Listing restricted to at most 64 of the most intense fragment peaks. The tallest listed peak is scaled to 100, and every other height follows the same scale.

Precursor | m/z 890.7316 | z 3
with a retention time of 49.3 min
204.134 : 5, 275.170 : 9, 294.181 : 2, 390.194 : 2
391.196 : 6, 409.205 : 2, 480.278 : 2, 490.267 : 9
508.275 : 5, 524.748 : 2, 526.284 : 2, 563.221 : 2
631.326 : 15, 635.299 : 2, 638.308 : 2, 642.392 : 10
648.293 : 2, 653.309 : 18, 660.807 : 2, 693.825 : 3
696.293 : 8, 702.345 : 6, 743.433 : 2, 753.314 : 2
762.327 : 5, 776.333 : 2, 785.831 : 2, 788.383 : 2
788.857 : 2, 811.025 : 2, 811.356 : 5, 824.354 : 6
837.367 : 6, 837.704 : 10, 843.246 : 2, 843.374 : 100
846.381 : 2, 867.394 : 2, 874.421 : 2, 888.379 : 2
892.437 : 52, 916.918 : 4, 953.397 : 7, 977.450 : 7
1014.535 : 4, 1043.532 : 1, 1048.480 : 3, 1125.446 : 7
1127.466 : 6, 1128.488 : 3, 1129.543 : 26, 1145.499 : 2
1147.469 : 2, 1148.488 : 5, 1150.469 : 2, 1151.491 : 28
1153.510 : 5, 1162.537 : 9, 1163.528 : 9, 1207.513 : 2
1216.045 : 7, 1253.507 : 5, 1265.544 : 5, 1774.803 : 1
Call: AAPPSGNQN[+0.9840]GAEGDQINASKNEEDAGK
Posterior probability: 65%
Other possibilities: AAPPSGN[+0.9840]QNGAEGDQINASKNEEDAGK (confidence 10%); AAPPSGNQ[+0.9840]NGAEGDQINASKNEEDAGK (confidence 5%); anything else (confidence 20%)
Species: Homo sapiens
Observed mass: 2669.173 Da
Interpreted peaks for the leading candidate: 843.374 = y25+++, 275.170 = y3, 1162.537 = y11, 977.450 = y9, 1216.045 = y24++, 702.345 = y13++, 811.356 = y24+++ isotope, 762.327 = y7, 204.134 = y2, 916.918 = y18++, 693.825 = y13-NH3++, 1048.480 = y10, 811.025 = y24+++, 1145.499 = y11-NH3, 638.308 = y12++, 524.748 = y10++, 648.293 = y6, 390.194 = y4, 1207.513 = y24-NH3++

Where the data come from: The sample was prepared from Homo sapiens. Experimental condition: strain: K562; treatment: none (nuclear proteome); extract: nuclear extract, FASP digest; method: label-free, UPS2 spike-in. Fragmentation technique: HCD.